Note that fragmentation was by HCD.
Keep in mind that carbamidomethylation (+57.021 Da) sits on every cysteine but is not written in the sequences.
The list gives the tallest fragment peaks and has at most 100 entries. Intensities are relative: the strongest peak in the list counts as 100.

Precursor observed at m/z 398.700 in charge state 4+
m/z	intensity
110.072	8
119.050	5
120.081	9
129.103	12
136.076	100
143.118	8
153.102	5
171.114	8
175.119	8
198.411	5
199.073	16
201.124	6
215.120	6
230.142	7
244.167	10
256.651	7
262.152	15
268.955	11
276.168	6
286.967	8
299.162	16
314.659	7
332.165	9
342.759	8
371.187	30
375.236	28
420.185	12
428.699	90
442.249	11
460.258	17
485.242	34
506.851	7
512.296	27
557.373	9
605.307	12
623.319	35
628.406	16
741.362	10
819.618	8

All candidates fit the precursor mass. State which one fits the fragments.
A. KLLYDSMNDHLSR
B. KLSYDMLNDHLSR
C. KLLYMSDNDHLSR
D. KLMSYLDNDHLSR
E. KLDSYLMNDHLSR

Option D.

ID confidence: 0.90
Annotation: {"175.119": "y1", "262.152": "y2", "375.236": "y3", "512.296": "y4", "256.651": "y4 2+", "741.362": "y6", "371.187": "y6 2+", "428.699": "y7 2+", "485.242": "y8 2+", "460.258": "b4", "623.319": "b5", "420.185": "y7-NH3 2+", "442.249": "b4-H2O", "605.307": "b5-H2O", "201.124": "int(LS)", "332.165": "int(LMS)", "110.072": "imm. H", "136.076": "imm. Y"}